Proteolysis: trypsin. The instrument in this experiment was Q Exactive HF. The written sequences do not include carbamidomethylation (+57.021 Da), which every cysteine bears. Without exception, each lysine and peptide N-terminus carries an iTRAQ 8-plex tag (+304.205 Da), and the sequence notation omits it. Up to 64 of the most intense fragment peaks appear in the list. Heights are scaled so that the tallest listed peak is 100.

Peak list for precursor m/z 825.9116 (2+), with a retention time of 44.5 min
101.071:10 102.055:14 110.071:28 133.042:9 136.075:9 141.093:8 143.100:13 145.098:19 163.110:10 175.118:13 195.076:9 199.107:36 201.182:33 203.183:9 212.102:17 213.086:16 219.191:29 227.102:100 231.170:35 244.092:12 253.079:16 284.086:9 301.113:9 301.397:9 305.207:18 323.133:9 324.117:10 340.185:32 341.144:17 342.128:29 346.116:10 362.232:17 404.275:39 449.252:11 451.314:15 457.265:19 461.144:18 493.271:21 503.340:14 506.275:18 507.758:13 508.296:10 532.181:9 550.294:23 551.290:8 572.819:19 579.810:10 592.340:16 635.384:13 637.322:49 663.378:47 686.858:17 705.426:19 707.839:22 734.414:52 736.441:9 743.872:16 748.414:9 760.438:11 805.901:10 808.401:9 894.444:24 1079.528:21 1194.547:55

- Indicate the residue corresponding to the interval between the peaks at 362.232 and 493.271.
  Difference 131.039, in line with methionine (M) (residue mass 131.040).

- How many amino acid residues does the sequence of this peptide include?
  It contains 13 residues.

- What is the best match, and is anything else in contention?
    GMGLACGQDPELV (prob. 99%)

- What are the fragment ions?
  231.170	y2
457.265	y4
362.232	b1
493.271	b2
550.294	b3
663.378	b4
734.414	b5
894.444	b6
1079.528	b8
1194.547	b9
635.384	a4
301.113	internal-GQD
324.117	internal-DPE-H2O
340.185	internal-PEL
341.144	internal-QDP
342.128	internal-DPE
346.116	internal-CGQ
461.144	internal-CGQD
101.071	immonium Q
102.055	immonium E
133.042	immonium C(cam)

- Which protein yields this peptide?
  Dihydropyrimidine dehydrogenase [NADP(+)] (C7M84_010710, A0A3R7MVW4), residues 692 to 704.

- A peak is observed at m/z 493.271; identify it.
  The signal at m/z 493.271 corresponds to b2, namely the first 2 residues (GM), charge 1+.

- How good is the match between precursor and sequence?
  Calc. m/z 825.9103, error +1.6 ppm.